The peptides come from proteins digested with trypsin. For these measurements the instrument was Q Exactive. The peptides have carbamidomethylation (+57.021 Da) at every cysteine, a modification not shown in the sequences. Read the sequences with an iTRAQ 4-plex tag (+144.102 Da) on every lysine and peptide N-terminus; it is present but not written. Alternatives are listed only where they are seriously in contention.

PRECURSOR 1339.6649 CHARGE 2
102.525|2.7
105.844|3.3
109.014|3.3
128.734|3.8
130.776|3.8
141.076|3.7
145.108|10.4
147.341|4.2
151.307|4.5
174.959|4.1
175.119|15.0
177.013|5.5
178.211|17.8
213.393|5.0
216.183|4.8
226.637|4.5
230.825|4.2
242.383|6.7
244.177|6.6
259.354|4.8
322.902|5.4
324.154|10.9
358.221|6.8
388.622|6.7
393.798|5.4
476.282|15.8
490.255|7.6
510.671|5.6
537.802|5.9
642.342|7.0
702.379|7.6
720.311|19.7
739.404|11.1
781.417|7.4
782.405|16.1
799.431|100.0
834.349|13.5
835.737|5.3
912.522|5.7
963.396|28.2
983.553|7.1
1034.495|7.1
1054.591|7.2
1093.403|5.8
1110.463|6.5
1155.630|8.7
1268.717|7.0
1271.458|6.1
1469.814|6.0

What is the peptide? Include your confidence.
VNCSDNEFTQALTAAIPPESLTR
Estimated confidence: almost certain

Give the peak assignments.
799.431 is y7, 963.396 is b7, 720.311 is b5, 782.405 is y7-NH3, 476.282 is y4, 175.119 is y1, 834.349 is b6, 324.154 is PPE internal, 145.108 is tag ion, 1155.630 is y11, 490.255 is a3, 702.379 is y6, 781.417 is y7-H2O, 1054.591 is y10, 983.553 is y9, 1268.717 is y12, 358.221 is b2, 244.177 is b1, 1110.463 is b8, 912.522 is y8, 216.183 is a1

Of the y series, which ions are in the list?
y1, y4, y6, y7, y8, y9, y10, y11 and y12.

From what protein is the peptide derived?
MICOS complex subunit Mic60 (Immt, Q8CAQ8), residues 600 to 622.

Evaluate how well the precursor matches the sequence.
Calc. m/z 1339.6642, error +0.5 ppm.